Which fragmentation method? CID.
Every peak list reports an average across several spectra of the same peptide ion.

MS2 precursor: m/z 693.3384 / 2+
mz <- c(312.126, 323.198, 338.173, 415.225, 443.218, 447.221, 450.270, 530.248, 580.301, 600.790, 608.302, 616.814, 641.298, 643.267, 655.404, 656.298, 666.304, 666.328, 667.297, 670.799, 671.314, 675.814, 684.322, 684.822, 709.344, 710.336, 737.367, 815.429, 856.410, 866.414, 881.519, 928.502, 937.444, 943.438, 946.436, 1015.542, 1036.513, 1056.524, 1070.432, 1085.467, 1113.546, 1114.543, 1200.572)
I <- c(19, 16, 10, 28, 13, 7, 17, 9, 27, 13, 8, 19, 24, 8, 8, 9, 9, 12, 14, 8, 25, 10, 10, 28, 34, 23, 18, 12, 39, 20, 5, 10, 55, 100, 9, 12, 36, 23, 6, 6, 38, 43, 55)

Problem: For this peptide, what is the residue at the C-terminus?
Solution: Arginine [R].

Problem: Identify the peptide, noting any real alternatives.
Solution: NASGLSFEELYR [99%]

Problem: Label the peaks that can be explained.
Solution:
y2+: 338.173
y4+: 580.301
y5+: 709.344
y6+: 856.410
y7+: 943.438
y8+: 1056.524
y9+: 1113.546
y10+: 1200.572
y10++: 600.790
b5+: 443.218
b6+: 530.248
b4-H2O+: 312.126
a5+: 415.225
precursor-H2O++: 684.322
precursor-NH3++: 684.822
y5+ M+1: 710.336
y9+ M+1: 1114.543

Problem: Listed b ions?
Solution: b5 and b6.

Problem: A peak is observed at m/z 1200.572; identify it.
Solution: The ion at m/z 1200.572 is y10+, corresponding to the last 10 residues (SGLSFEELYR), charge 1+.

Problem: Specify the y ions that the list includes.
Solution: y2, y4, y5, y6, y7, y8, y9 and y10.